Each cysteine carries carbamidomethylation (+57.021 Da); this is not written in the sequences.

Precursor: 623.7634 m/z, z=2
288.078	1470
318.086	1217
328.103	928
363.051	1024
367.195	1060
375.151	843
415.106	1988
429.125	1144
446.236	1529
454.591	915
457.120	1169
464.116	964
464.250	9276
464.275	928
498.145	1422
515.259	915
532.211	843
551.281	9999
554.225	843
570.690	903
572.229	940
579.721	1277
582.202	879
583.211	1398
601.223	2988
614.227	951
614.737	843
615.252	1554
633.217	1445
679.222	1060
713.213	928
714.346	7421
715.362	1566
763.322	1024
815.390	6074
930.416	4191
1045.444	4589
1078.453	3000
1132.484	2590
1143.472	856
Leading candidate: NSDDTYSPYGK
Estimated probability: 0.99
PTMs: none; Precursor mass error: -2.2 ppm; Explained intensity: 60%; Cleavages seen: 8 of 10; Observed mass: 1245.512 Da; Residues whose order the peaks leave open: Y9-K11
Explained peaks: 367.195 y3 | 415.106 b4-NH3 | 446.236 y4-H2O | 464.250 y4 | 551.281 y5 | 615.252 precursor-NH3^2 | 679.222 b6-NH3 | 714.346 y6 | 815.390 y7 | 930.416 y8 | 1045.444 y9 | 1132.484 y10

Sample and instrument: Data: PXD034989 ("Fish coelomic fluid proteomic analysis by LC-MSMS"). Protein digestion was performed with trypsin. The instrument was timsTOF Pro.